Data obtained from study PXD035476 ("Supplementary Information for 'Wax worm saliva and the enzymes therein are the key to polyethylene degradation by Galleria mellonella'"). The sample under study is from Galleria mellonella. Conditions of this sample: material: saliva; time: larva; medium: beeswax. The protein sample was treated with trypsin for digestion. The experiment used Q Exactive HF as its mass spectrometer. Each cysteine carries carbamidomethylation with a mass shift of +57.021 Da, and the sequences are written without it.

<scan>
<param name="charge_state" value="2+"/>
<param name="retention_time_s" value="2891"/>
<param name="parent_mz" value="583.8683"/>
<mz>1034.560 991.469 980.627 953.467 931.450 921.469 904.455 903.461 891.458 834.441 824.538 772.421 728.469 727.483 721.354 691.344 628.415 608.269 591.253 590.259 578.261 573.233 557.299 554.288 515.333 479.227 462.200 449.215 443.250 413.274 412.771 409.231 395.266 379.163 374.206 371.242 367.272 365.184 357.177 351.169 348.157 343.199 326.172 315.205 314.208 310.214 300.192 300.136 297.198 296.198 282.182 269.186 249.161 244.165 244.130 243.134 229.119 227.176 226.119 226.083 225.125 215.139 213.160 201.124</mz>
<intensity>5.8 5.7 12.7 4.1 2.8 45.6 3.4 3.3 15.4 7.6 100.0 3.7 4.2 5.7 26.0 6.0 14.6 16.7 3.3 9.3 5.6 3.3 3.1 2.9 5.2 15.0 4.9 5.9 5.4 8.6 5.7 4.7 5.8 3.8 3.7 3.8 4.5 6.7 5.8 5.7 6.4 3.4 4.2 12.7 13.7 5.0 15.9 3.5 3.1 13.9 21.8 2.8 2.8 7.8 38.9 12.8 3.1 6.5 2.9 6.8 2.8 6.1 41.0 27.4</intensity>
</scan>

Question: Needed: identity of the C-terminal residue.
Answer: Arginine, symbol R.

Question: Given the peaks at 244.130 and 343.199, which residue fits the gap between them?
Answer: The gap comes to 99.069. The residue that fits is valine (V), residue mass 99.068.

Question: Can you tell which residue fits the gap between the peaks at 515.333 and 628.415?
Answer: The observed gap, 113.082, agrees with the residue mass of leucine or isoleucine (L/I), 113.084.

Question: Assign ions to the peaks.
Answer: 824.538 is y7, 244.130 is b3, 628.415 is y5, 296.198 is internal-VPV, 980.627 is y9, 315.205 is a4, 412.771 is y7^2, 727.483 is y6, 515.333 is y4, 310.214 is internal-PVI, 343.199 is b4, 226.119 is b3-18

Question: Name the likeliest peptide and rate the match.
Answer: SVGVPVILNLR - very strong

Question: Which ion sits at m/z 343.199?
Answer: The signal at m/z 343.199 is annotated b4: the first 4 residues (SVGV), charge 1+.

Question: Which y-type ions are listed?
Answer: y4, y5, y6, y7 and y9.

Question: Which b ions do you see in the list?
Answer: b3 and b4.